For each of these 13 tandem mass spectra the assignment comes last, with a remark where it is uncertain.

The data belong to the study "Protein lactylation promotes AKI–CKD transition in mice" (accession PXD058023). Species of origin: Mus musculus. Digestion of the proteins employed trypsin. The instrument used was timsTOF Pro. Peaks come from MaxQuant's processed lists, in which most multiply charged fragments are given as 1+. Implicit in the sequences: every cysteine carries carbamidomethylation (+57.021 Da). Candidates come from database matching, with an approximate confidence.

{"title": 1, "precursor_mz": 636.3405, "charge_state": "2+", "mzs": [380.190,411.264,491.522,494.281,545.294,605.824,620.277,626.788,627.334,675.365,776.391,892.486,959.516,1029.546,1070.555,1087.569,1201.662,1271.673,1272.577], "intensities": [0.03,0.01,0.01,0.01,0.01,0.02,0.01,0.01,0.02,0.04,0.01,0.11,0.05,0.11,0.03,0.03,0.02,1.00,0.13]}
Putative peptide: LEHPSATK(hib)FR [very low, 35%]; else another sequence or form [moderate, 65%]
Explained peaks: 380.190 (b(3)); 627.334 (precursor-H2O^2); 892.486 (y(7)); 1029.546 (y(8)); 1271.673 (precursor)

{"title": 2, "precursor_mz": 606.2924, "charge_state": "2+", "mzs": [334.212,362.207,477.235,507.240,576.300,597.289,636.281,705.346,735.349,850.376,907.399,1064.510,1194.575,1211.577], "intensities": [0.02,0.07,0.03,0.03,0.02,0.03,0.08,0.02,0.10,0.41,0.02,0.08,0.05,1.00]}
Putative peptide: FK(hib)DVESDSAK [high, 90%]
Explained peaks: 334.212 (a(2)); 362.207 (b(2)); 477.235 (b(3)); 507.240 (y(5)); 576.300 (b(4)); 597.289 (precursor-H2O^2); 636.281 (y(6)); 705.346 (b(5)); 735.349 (y(7)); 850.376 (y(8)); 907.399 (b(7)); 1064.510 (y(9)); 1211.577 (precursor)

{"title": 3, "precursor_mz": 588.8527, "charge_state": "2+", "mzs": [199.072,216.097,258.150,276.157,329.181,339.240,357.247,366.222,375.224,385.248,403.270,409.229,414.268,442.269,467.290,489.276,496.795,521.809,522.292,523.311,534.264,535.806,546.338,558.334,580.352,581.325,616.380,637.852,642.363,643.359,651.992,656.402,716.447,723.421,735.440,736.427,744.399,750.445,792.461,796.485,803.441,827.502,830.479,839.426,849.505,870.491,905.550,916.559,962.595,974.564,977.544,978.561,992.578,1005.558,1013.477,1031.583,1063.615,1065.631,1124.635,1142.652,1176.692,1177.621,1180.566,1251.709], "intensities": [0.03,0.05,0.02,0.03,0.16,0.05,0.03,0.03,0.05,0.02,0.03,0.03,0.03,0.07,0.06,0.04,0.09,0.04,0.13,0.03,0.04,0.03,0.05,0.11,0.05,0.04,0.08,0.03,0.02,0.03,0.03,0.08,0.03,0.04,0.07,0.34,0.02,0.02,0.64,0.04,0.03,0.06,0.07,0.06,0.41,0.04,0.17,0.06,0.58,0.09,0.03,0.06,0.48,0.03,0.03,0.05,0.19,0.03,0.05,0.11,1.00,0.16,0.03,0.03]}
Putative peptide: LASLGLKFNK(hib) [moderate, 65%]; else LASLGLK(hib)FNK [very low, 20%]
Same sequence; the site is what is uncertain.
Explained peaks, taking the likeliest candidate: 329.181 (y(2)-H2O); 385.248 (b(4)); 442.269 (b(5)); 496.795 (y(8)^2); 523.311 (y(9)-H2O^2); 735.440 (y(5)); 792.461 (y(6)); 905.550 (y(7)); 974.564 (y(8)-H2O); 992.578 (y(8)); 1063.615 (y(9))

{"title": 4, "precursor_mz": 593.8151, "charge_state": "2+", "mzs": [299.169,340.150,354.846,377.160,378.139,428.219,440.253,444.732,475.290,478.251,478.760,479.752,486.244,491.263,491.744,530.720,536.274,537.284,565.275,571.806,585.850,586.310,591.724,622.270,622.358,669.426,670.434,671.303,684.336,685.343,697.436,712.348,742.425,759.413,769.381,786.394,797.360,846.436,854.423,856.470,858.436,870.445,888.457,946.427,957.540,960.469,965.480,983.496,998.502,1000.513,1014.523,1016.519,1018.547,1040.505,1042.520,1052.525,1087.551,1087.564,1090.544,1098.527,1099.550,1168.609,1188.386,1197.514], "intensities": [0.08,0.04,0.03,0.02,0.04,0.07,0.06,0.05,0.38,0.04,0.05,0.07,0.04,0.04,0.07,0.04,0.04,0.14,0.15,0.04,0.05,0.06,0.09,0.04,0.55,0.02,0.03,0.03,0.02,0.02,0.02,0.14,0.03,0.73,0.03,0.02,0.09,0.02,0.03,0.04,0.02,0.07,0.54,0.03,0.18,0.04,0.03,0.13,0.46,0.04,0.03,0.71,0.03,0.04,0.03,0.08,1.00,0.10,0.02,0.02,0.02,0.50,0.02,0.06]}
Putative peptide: VAQEHFGK(hib)GK [high, 90%]
Explained peaks: 299.169 (b(3)); 428.219 (b(4)); 444.732 (y(7)^2); 475.290 (y(4)); 565.275 (b(5)); 622.358 (y(5)); 712.348 (b(6)); 759.413 (y(6)); 870.445 (y(7)-H2O); 888.457 (y(7)); 965.480 (b(8)-H2O); 983.496 (b(8)); 998.502 (y(8)-H2O); 1016.519 (y(8)); 1040.505 (b(9)); 1087.551 (y(9))

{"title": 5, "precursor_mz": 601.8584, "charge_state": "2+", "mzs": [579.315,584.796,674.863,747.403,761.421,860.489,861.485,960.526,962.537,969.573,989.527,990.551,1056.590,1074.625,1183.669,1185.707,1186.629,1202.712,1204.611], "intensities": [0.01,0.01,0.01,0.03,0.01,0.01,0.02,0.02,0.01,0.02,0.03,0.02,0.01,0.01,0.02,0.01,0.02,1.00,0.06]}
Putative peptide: K(hib)KIWLVDSK [very low, 25%]; else KK(hib)IWLVDSK [very low, 15%]; else another sequence or form [low, 60%]
Same sequence; the site is what is uncertain.
Explained peaks, taking the likeliest candidate: 747.403 (y(6)); 860.489 (y(7)); 969.573 (b(7)); 1056.590 (b(8)); 1202.712 (precursor)

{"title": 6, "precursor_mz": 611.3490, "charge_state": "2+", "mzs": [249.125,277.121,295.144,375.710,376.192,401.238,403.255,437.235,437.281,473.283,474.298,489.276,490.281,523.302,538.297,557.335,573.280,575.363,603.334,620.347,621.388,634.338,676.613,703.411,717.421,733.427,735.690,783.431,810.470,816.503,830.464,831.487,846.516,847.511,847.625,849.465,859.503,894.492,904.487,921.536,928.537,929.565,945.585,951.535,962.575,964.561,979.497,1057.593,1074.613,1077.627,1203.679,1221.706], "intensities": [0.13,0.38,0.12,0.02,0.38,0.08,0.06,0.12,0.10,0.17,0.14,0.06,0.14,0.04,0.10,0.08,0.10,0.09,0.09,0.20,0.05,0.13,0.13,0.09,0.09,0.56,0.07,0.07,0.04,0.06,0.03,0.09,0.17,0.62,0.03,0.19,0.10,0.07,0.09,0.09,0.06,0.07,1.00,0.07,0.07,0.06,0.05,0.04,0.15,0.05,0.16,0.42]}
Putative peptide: FEVIIK(hib)MQK [moderate, 80%]; else FEVIIKMQK(hib) [very low, 5%]
Same sequence; the site is what is uncertain.
Explained peaks, taking the likeliest candidate: 249.125 (a(2)); 277.121 (b(2)); 376.192 (b(3)); 489.276 (b(4)); 538.297 (b(8)^2); 620.347 (y(4)); 733.427 (y(5)); 846.516 (y(6)); 928.537 (y(7)-NH3); 945.585 (y(7)); 1057.593 (b(8)-H2O); 1074.613 (y(8))

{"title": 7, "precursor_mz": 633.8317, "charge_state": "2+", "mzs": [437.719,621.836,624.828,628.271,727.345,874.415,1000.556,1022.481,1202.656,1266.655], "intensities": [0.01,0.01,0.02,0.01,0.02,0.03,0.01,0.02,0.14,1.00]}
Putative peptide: HEM(ox)K(hib)VFFVK [low, 40%]; else another sequence or form [low, 60%]
Explained peaks: 624.828 (precursor-H2O^2); 727.345 (b(5)); 874.415 (b(6)); 1000.556 (y(7)); 1266.655 (precursor)

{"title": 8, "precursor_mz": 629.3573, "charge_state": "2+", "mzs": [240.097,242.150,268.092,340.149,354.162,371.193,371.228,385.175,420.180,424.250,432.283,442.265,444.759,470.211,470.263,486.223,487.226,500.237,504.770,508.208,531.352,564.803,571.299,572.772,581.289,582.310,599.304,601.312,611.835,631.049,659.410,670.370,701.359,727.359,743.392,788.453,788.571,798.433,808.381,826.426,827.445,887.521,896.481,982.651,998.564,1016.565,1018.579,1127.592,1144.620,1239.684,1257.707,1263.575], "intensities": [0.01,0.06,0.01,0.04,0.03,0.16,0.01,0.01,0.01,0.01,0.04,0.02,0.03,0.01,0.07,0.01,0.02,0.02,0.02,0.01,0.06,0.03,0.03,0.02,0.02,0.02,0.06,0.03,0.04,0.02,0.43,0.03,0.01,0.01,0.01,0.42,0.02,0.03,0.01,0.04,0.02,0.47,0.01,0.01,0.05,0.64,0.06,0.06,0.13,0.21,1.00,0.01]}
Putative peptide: LQEVEGAVK(hib)AK [high, 85%]; else another sequence or form [very low, 15%]
Explained peaks: 242.150 (b(2)); 354.162 (b(3)-NH3); 371.193 (b(3)); 432.283 (y(3)); 442.265 (a(4)); 470.263 (b(4)); 486.223 (internal QEVE); 531.352 (y(4)); 581.289 (b(5)-H2O); 599.304 (b(5)); 659.410 (y(6)); 727.359 (b(7)); 788.453 (y(7)); 798.433 (a(8)); 826.426 (b(8)); 887.521 (y(8)); 1016.565 (y(9)); 1127.592 (y(10)-NH3); 1144.620 (y(10)); 1257.707 (precursor)

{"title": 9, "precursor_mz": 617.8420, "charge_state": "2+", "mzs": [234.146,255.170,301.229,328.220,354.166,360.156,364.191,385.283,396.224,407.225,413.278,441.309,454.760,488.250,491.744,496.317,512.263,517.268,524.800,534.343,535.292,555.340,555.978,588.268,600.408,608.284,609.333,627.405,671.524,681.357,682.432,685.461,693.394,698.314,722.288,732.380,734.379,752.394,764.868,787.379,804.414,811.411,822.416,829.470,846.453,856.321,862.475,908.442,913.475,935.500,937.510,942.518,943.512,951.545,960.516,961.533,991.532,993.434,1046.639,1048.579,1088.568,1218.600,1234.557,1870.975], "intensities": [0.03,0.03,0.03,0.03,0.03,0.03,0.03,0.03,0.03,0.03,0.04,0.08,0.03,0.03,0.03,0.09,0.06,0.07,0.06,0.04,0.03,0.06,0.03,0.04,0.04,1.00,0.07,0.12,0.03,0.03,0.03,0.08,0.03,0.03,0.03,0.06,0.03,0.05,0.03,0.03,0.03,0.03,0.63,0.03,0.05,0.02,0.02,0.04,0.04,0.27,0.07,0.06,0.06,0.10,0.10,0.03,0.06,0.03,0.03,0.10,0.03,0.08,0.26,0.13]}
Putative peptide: VSIIK(hib)PGCFK [high, 90%]
Explained peaks: 328.220 (internal IK(hib)); 413.278 (b(4)); 441.309 (internal IIK(hib)); 524.800 (y(8)^2); 608.284 (y(5)); 609.333 (precursor-NH3^2); 627.405 (b(5)); 822.416 (y(6)); 935.500 (y(7)); 1048.579 (y(8)); 1088.568 (b(9))

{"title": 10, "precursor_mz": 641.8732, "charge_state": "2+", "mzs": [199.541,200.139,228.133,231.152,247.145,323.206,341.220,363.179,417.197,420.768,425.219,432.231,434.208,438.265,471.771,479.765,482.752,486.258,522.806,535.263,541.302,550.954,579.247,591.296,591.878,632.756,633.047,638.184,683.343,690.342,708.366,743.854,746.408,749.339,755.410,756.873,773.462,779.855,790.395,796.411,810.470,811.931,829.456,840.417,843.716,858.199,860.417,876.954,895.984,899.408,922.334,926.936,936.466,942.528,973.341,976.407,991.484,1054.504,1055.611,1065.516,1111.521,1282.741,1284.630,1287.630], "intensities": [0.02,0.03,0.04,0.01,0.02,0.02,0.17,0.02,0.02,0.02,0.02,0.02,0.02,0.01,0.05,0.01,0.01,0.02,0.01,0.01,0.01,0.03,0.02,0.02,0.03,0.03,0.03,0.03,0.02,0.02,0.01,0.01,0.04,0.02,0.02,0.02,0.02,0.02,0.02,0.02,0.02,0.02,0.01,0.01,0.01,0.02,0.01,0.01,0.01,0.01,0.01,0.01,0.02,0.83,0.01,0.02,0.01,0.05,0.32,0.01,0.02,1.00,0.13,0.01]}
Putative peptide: NILPVEKAQGK(hib) [very low, 25%]; else NILPVEK(hib)AQGK [very low, 10%]; else another sequence or form [moderate, 65%]
Same sequence; the site is what is uncertain.
Explained peaks, taking the likeliest candidate: 200.139 (a(2)); 228.133 (b(2)); 323.206 (b(3)-H2O); 341.220 (b(3)); 471.771 (y(8)^2); 746.408 (y(6)); 942.528 (y(8)); 1055.611 (y(9)); 1282.741 (precursor)

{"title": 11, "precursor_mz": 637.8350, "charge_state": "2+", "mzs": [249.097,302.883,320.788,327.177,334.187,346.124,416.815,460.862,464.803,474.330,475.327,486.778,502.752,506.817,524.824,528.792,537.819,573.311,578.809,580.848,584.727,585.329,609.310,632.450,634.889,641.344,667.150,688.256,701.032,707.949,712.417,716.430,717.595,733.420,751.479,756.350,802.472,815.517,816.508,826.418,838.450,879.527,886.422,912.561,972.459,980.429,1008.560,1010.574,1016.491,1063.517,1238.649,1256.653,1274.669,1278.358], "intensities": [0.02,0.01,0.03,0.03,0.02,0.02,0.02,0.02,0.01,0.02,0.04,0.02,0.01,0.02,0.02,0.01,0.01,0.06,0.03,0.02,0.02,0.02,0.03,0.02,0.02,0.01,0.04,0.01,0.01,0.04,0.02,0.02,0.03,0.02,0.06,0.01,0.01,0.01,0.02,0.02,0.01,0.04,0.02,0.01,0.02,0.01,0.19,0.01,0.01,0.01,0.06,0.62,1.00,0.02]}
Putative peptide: EHEEYLKLK(hib) [very low, 30%]; else EHEEYLK(hib)LK [very low, 5%]; else another sequence or form [moderate, 65%]
Same sequence; the site is what is uncertain.
Explained peaks, taking the likeliest candidate: 249.097 (b(2)-H2O); 474.330 (y(3)); 573.311 (y(8)^2); 688.256 (b(5)); 879.527 (y(6)); 1008.560 (y(7)); 1274.669 (precursor)

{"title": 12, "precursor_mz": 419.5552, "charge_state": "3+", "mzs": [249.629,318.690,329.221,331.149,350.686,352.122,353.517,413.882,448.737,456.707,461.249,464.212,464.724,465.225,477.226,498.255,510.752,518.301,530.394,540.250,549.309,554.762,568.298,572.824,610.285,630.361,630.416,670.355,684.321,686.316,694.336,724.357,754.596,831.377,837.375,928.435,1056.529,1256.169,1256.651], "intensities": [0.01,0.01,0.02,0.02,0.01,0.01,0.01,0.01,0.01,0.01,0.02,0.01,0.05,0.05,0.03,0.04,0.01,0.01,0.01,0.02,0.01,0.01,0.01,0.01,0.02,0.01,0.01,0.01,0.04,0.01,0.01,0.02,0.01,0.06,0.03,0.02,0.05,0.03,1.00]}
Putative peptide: K(lac)KPFGEHWR [high, 85%]; else another sequence or form [very low, 15%]
Explained peaks: 249.629 (y(3)^2); 329.221 (b(2)); 413.882 (precursor-NH3^3); 448.737 (b(7)^2); 464.724 (y(7)^2); 465.225 (y(7)^2+i); 498.255 (y(3)); 610.285 (y(4)-NH3); 630.361 (b(5)); 684.321 (y(5)); 831.377 (y(6)); 928.435 (y(7)); 1056.529 (y(8)); 1256.651 (precursor)

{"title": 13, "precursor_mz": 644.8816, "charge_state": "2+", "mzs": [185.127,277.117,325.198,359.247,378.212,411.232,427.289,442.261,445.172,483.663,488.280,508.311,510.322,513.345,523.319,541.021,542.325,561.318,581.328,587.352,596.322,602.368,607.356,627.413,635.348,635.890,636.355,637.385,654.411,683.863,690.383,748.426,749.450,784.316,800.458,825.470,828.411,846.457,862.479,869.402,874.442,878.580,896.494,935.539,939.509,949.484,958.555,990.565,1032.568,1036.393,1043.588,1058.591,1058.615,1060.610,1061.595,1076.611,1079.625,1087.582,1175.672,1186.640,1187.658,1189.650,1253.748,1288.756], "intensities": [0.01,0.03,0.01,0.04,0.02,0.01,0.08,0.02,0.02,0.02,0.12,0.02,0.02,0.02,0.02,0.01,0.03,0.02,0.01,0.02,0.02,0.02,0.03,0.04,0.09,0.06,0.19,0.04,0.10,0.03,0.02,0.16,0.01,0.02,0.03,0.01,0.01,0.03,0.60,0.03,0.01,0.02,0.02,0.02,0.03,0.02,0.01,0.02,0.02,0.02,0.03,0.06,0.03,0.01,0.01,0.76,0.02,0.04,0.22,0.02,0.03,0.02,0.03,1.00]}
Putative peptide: LVK(hib)NLFELAR [high, 90%]
Explained peaks: 185.127 (internal LA); 277.117 (internal FE); 359.247 (y(3)); 427.289 (b(3)); 442.261 (internal K(hib)NL); 488.280 (y(4)); 523.319 (b(4)-H2O); 635.348 (y(5)); 635.890 (precursor-H2O^2); 637.385 (b(5)-NH3); 654.411 (b(5)); 748.426 (y(6)); 862.479 (y(7)); 1043.588 (b(8)); 1058.591 (y(8)-H2O); 1076.611 (y(8)); 1175.672 (y(9)); 1288.756 (precursor)